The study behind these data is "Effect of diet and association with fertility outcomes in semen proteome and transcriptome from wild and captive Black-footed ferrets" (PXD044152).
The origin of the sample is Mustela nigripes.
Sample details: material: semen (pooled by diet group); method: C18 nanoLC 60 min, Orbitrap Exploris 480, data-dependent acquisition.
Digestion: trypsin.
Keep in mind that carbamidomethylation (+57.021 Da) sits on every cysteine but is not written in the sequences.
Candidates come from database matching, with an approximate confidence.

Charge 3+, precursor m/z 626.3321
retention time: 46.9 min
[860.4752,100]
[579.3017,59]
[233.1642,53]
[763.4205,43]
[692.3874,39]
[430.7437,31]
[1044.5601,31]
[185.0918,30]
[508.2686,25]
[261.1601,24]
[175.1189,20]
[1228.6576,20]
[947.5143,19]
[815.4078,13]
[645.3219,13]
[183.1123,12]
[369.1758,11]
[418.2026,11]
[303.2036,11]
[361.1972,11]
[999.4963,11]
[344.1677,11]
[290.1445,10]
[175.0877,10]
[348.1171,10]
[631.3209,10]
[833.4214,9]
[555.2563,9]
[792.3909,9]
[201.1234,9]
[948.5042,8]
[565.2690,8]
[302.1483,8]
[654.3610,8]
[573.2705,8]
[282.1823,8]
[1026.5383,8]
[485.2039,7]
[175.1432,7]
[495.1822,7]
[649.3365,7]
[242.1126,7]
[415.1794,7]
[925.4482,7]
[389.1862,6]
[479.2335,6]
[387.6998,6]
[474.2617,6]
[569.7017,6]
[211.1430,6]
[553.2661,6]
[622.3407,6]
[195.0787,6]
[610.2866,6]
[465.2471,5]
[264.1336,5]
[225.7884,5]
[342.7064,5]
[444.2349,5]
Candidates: {"LFFGPSPSPSPALAFWR": "99%"}
Mass error: +3.9 ppm
Explained intensity: 72%
Bond coverage: 12 of 16
Observed mass: 1875.974 Da
Termini: one end was not made by the enzyme
Order not fixed by the main ion series: L1-F2, F3-G4, P5-S6, P7-S8
What each peak is:
* 175.1189 = y1+
* 185.0918 = int(PS)
* 233.1642 = a2+
* 242.1126 = int(GPS)
* 261.1601 = b2+
* 282.1823 = int(PAL)
* 302.1483 = int(FGP)
* 344.1677 = y2-NH3+
* 361.1972 = y2+
* 369.1758 = int(PSPS)
* 430.7437 = y7++
* 465.2471 = b4+
* 474.2617 = y8++
* 508.2686 = y3+
* 553.2661 = int(PSPSPS)
* 579.3017 = y4+
* 631.3209 = b6-H2O+
* 649.3365 = b6+
* 692.3874 = y5+
* 763.4205 = y6+
* 815.4078 = b8-H2O+
* 833.4214 = b8+
* 860.4752 = y7+
* 947.5143 = y8+
* 999.4963 = b10-H2O+
* 1026.5383 = y9-H2O+
* 1044.5601 = y9+
* 1228.6576 = y11+